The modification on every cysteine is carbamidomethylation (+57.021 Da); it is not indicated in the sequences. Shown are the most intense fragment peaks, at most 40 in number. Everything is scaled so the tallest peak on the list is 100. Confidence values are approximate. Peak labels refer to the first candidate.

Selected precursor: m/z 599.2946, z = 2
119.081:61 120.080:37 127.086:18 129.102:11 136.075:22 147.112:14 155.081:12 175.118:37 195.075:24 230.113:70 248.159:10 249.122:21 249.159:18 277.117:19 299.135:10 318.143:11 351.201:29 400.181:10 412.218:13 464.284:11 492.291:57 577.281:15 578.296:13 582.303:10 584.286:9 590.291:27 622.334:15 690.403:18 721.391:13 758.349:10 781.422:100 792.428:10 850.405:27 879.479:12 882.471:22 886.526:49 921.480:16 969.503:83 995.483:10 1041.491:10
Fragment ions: 175.118 is y(1) +R; 622.334 is y(4) +EK[Carbamyl]F; 721.391 is y(5) +V; 792.428 is y(6) +A; 921.480 is y(7) +E; 277.117 is b(2) +FE; 249.122 is a(2); 590.291 is parent-H2O++; 120.080 is imm(F)
Top hit: FEEAVEK[Carbamyl]FR
Probability: 0.75

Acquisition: The sample was taken from Homo sapiens. Recorded for this sample: material: colon biopsy tissue; clinical group: severe ulcerative colitis; treatment: none (no infliximab history). Protein digestion was performed with trypsin. MS/MS on Orbitrap Exploris 480, fragmentation by HCD.